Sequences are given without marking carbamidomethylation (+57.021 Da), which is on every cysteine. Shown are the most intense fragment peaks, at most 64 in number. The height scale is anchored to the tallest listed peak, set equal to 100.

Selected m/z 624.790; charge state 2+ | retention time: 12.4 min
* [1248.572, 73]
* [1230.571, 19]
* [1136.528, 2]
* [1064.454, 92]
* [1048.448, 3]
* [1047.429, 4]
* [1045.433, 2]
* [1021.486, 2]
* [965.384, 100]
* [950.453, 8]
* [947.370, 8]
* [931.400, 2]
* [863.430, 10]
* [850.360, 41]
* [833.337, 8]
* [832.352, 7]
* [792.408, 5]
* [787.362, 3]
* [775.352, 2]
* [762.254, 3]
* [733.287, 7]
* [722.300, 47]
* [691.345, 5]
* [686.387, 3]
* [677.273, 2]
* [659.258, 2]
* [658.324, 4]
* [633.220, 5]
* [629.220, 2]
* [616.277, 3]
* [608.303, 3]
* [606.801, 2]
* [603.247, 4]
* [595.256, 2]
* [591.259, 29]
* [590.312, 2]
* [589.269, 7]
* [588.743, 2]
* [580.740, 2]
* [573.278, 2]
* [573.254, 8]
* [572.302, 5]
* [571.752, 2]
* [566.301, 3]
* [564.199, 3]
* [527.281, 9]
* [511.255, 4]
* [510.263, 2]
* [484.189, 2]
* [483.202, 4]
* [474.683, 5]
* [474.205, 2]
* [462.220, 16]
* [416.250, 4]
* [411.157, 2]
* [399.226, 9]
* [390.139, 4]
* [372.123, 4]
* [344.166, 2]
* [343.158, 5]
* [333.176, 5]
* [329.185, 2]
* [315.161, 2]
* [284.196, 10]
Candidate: ALVDQMEEEGK [99%]
Mods: none | Bonds covered: 8 of 10 | Protein: Ribonuclease R (rnr, B2UQL2) | Location: 42-52
Peaks accounted for: 333.176 y3; 462.220 y4; 591.259 y5; 722.300 y6; 850.360 y7; 965.384 y8; 1064.454 y9; 589.269 y10++; 284.196 b3; 399.226 b4; 527.281 b5; 658.324 b6; 787.362 b7; 573.254 y5-H2O; 832.352 y7-H2O; 833.337 y7-NH3; 947.370 y8-H2O; 474.683 y8-NH3++; 1047.429 y9-NH3; 616.277 p-NH3++; 1248.572 p; 343.158 int. VDQ

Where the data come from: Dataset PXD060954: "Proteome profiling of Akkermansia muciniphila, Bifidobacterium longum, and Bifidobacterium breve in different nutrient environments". Species of origin: Akkermansia muciniphila ATCC BAA-835. Experimental condition: strain: ATCC BAA-835; treatment: monoculture; medium: BHI base medium; material: cell pellet; time: 24 h. Proteolysis was carried out with trypsin. For these measurements the instrument was timsTOF Pro.